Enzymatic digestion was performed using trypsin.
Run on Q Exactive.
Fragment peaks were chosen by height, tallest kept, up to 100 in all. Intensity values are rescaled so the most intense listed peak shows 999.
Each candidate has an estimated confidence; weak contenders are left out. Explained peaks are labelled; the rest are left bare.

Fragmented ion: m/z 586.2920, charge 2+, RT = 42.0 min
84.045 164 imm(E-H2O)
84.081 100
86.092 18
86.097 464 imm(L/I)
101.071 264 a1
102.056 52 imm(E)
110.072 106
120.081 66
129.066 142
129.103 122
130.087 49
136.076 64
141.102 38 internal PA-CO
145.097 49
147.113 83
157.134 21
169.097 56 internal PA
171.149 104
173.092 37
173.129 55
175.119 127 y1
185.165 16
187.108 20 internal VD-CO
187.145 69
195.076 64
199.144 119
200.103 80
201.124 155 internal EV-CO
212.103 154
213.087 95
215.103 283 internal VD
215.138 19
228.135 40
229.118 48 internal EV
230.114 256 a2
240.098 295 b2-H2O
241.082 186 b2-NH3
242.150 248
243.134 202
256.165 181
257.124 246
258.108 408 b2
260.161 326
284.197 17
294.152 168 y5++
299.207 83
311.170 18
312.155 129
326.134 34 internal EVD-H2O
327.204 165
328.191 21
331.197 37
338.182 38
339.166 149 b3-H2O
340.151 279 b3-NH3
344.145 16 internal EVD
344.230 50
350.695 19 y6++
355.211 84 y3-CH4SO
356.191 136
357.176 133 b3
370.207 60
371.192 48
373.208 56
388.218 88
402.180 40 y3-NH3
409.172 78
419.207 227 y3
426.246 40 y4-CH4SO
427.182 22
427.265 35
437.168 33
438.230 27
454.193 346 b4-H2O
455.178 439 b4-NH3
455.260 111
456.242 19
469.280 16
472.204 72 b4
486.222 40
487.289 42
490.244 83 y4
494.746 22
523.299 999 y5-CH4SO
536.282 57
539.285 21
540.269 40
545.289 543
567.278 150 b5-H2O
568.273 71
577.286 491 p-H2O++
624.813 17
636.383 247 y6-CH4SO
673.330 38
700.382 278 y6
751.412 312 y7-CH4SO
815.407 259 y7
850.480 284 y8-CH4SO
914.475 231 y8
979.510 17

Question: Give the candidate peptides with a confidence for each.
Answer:
- QEVDLPAPM(ox)R [very high, 99%]

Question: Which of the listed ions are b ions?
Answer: b2, b3 and b4.

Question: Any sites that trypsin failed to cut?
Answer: There are none.